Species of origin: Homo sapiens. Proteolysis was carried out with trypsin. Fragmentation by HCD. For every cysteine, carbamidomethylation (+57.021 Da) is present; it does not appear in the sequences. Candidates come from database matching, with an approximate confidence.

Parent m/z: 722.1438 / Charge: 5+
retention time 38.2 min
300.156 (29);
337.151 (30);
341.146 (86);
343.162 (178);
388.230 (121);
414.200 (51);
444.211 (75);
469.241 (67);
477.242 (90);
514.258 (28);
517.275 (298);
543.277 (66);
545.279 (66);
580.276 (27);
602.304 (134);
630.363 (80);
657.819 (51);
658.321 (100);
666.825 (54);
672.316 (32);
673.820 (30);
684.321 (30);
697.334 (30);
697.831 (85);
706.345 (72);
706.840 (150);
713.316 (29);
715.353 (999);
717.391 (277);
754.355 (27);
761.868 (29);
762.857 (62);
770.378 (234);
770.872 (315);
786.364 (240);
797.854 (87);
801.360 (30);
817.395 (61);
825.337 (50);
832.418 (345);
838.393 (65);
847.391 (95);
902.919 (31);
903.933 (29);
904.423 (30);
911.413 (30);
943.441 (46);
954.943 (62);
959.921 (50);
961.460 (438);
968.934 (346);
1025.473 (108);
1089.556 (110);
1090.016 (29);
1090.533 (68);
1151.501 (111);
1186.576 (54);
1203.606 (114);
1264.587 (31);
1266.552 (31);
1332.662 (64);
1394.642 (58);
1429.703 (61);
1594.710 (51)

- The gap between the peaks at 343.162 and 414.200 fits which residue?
  The step is 71.038; alanine (A) has residue mass 71.037 and matches it.

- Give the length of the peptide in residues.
  The peptide has 31 residues.

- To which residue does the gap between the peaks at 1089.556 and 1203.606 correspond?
  Here the gap is 114.050, a match for asparagine (N) with its residue mass of 114.043.

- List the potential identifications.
  1. DQVAEKDPTQHKEDEGEIQPENKEDSIENVR: 99%

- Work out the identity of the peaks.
  300.16 -> int(VAE), 341.15 -> int(PEN), 343.16 -> b3, 388.23 -> y3, 414.20 -> b4, 444.21 -> int(AEKD), 469.24 -> int(PENK), 477.24 -> y12 3+, 517.28 -> y4, 545.28 -> y9 2+, 602.30 -> y10 2+, 630.36 -> y5, 657.82 -> y11-H2O 2+, 658.32 -> y11-NH3 2+, 666.83 -> y11 2+, 706.35 -> y12-H2O 2+, 706.84 -> y12-NH3 2+, 713.32 -> int(PENKED), 715.35 -> y12 2+, 717.39 -> y6, 770.38 -> y13-H2O 2+, 770.87 -> y13-NH3 2+, 786.36 -> b7, 832.42 -> y7, 943.44 -> y8-H2O, 959.92 -> b17-H2O 2+, 961.46 -> y8, 968.93 -> b17 2+, 1025.47 -> b18 2+, 1089.56 -> y9, 1186.58 -> y10-NH3, 1203.61 -> y10, 1429.70 -> y12

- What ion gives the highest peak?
  Peak at m/z 715.353, assigned y12 2+: the last 12 residues (PENKEDSIENVR), charge 2+.

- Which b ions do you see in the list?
  b3, b4, b7, b17 and b18.

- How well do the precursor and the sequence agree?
  The expected m/z is 722.1416, making the error +3.0 ppm.

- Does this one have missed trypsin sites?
  The chain stayed uncut after K6, K12 and K23, which makes 3.